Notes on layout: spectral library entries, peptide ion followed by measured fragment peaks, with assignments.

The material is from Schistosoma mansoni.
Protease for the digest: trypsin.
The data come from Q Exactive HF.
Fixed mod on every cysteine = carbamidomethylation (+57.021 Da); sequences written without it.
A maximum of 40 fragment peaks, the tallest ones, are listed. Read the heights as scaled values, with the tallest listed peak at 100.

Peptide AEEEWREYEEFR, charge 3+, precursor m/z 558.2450
120.081 | 30 "Imm-F"; 129.102 | 20; 136.075 | 25 "Imm-Y"; 147.112 | 6; 155.081 | 36
158.092 | 15 "y(1)-NH3"; 173.092 | 95 "a(2)"; 173.128 | 6; 175.118 | 50 "y(1)"; 177.102 | 6
190.097 | 6; 201.086 | 48 "b(2)"; 201.123 | 19; 241.081 | 12; 305.160 | 12 "y(2)-NH3"
317.175 | 29; 322.186 | 100 "y(2)"; 399.311 | 11; 399.344 | 11; 451.229 | 21 "y(3)"
580.271 | 16 "y(4)"; 608.285 | 8; 688.327 | 9; 728.315 | 6 "y(10)-NH3 2+"; 743.335 | 26 "y(5)"
764.343 | 8; 792.340 | 9 "y(11)-H2O 2+"; 854.356 | 7; 872.373 | 36 "y(6)"; 888.405 | 6
893.379 | 23; 1011.454 | 6 "y(7)-NH3"; 1022.423 | 24; 1123.459 | 8; 1151.456 | 61
1214.559 | 40 "y(8)"; 1472.640 | 75 "y(10)"; 1597.133 | 9; 1597.369 | 49; 1601.679 | 18 "y(11)"
Match confidence: very strong, 99%

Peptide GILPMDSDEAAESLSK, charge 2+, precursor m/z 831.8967
129.102 | 7 "y(1)-H2O"; 130.086 | 5 "y(1)-NH3"; 131.118 | 4; 143.117 | 32 "a(2)"; 147.112 | 6 "y(1)"
153.102 | 22 "b(2)-H2O"; 171.112 | 27 "b(2)"; 197.987 | 8; 201.105 | 28 "PM-CO internal"; 229.100 | 16 "PM internal"
234.144 | 12 "y(2)"; 284.196 | 7 "b(3)"; 344.126 | 23 "PMD internal"; 347.228 | 6 "y(3)"; 365.218 | 5
431.160 | 8 "PMDS internal"; 434.260 | 15 "y(4)"; 546.184 | 12 "PMDSD internal"; 563.302 | 7 "y(5)"; 634.336 | 11 "y(6)"
675.228 | 7 "PMDSDE internal"; 690.302 | 11 "y(13) 2+"; 705.374 | 18 "y(7)"; 746.265 | 8; 789.450 | 10
834.415 | 24 "y(8)"; 931.522 | 9; 946.338 | 10; 949.439 | 17 "y(9)"; 1027.434 | 12
1032.578 | 20; 1036.477 | 41 "y(10)"; 1133.502 | 7 "y(11)-H2O"; 1151.502 | 92 "y(11)"; 1282.543 | 50 "y(12)"
1336.631 | 6; 1361.587 | 7 "y(13)-H2O"; 1379.594 | 100 "y(13)"; 1420.585 | 11; 1610.101 | 6
Match confidence: very strong, 99%